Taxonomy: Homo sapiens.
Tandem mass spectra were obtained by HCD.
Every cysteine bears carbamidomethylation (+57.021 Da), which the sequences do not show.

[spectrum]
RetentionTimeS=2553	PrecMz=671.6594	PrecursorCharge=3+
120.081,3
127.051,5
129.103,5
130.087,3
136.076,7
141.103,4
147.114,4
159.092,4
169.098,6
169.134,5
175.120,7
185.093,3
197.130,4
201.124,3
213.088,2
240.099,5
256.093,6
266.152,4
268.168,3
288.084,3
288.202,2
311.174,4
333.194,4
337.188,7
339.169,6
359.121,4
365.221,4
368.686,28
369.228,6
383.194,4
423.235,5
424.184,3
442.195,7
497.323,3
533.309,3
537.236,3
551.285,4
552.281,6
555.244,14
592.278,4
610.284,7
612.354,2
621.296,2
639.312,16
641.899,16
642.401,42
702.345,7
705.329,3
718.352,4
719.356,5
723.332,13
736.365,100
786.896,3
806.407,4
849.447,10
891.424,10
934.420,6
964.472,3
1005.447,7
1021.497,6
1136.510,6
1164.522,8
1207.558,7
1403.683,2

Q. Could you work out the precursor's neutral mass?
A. 2011.956 Da, which is the difference m/z − 1.00728 multiplied by 3.

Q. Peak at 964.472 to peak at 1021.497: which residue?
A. The observed gap, 57.025, agrees with the residue mass of glycine (G), 57.021.

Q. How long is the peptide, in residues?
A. The peptide is 20 residues long.

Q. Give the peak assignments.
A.
ion	m/z
y1	175.120
y3	423.235
y4	552.281
y5	639.312
y6	736.365
y6 2+	368.686
y7	849.447
y8	964.472
y9	1021.497
y10	1136.510
y11	1207.558
y13	1403.683
y13 2+	702.345
b5	442.195
b7	610.284
b9	806.407
b13	1164.522
y5-H2O	621.296
y6-H2O	718.352
b2-H2O	127.051
b3-H2O	256.093
b5-H2O	424.184
b7-H2O	592.278
int(PA-CO)	141.103
int(PA)	169.098
int(PV-CO)	169.134
int(PS)	185.093
int(PV)	197.130
int(PAP)	266.152
int(APV)	268.168
int(DGD)	288.084
int(PAPA)	337.188
int(ADGD)	359.121
int(PAPV)	365.221
int(PVAD)	383.194
int(PAPAPV)	533.309
int(PAPVAD)	551.285
int(PVADGD)	555.244
imm(F)	120.081

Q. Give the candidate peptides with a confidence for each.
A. GSEPAPAPVADGDIPSQ(deam)FTR (confident)

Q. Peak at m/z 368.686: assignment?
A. Assignment for m/z 368.686: y6 2+, i.e. the last 6 residues (PSQFTR), charge 2+.